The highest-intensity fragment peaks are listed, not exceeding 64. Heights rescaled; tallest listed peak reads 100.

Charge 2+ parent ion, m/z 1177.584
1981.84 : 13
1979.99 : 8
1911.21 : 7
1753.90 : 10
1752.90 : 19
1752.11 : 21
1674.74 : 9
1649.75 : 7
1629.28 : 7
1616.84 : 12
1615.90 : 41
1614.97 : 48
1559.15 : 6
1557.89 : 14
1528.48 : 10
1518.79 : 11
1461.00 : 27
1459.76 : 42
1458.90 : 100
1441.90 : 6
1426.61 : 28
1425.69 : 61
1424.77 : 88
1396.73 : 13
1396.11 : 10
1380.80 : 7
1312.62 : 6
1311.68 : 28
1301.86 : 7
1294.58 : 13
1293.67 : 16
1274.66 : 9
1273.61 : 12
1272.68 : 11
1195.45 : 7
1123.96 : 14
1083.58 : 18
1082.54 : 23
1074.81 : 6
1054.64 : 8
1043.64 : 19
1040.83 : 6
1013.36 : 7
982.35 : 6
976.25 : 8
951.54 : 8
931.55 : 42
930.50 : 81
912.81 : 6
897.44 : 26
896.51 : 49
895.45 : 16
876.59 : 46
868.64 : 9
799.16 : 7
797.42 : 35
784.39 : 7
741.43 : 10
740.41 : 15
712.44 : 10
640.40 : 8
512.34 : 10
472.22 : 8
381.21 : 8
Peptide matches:
1. (fo)-SITC(cam)IHGVWTQLPQC(cam)VAIDK	60%
2. S(fo)ITC(cam)IHGVWTQLPQC(cam)VAIDK	15%
3. SIT(fo)C(cam)IHGVWTQLPQC(cam)VAIDK	5%
Protein match: Complement factor H (CFH, P08603)
Protein positions: 730-749
Protein's organism: Homo sapiens
Precursor neutral mass: 2353.153 Da
Peak assignments (top candidate): 1458.90 = y12; 1424.77 = b12; 930.50 = y8; 1425.69 = b12 isotope; 896.51 = b8; 1614.97 = y14; 876.59 = y15 2+; 1459.76 = y12 isotope; 931.55 = y8 isotope; 1615.90 = y14 isotope; 797.42 = b7; 1311.68 = b11; 897.44 = b8 isotope; 1082.54 = b9; 1752.11 = y15; 1043.64 = y9; 1083.58 = b9 isotope; 1293.67 = b11-H2O; 740.41 = b6; 1557.89 = y13; 1396.73 = a12; 1294.58 = b11-H2O isotope; 1272.68 = y11; 712.44 = a6; 1054.64 = a9 or y18-H2O 2+; 1979.99 = b17; 472.22 = b4-H2O; 799.16 = y14-H2O 2+; 1649.75 = b14; 1013.36 = y17 2+; 1441.90 = y12-NH3; 1312.62 = b11 isotope

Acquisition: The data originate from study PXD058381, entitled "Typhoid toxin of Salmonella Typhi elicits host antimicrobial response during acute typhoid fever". The sample was sourced from Homo sapiens. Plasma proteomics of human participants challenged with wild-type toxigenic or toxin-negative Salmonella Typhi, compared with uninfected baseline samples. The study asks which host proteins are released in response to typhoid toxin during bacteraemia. The sample: material: blood plasma, immunodepleted of 14 abundant proteins. Proteolytic enzyme: trypsin. Fragmentation: CID; instrument: LTQ Orbitrap Elite. Fragment tolerance: 0.5 m/z.